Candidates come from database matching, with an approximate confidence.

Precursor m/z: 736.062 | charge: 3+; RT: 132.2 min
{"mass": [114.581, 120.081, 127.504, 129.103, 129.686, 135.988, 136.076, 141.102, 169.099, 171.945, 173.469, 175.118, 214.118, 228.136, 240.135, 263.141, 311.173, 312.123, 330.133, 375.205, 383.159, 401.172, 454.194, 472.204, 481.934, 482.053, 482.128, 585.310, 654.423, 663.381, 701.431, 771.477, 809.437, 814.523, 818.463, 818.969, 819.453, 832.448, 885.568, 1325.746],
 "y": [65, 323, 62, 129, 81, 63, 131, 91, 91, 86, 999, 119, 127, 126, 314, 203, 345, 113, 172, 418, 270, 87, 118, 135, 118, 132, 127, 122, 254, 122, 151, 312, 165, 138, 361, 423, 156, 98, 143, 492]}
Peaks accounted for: 175.118 = y1, 214.118 = int(AAA), 240.135 = int(PAA), 311.173 = int(PAAA), 312.123 = b3-H2O, 330.133 = b3, 383.159 = b4-H2O, 401.172 = b4, 454.194 = b5-H2O, 472.204 = b5, 663.381 = y11^2+, 701.431 = y5, 809.437 = y15-H2O^2+, 814.523 = y6, 818.463 = y15^2+, 818.969 = y15^2+ iso1, 885.568 = y7, 1325.746 = y11
Suggested sequence: EEAAAVPAAAPDDLALLK(cm)NLR
How sure: very low
Alternatives: -
Neutral mass: 2205.164 Da

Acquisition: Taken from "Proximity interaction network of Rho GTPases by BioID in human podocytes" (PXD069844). Sample: Homo sapiens. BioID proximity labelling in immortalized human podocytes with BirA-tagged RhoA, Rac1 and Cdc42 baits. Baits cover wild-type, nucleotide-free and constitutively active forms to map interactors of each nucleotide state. Sample conditions: material: immortalized podocytes, streptavidin pulldown; treatment: BioID bait Rac1; genotype: wild type. For digestion, trypsin was used. The spectra were recorded on Orbitrap Fusion.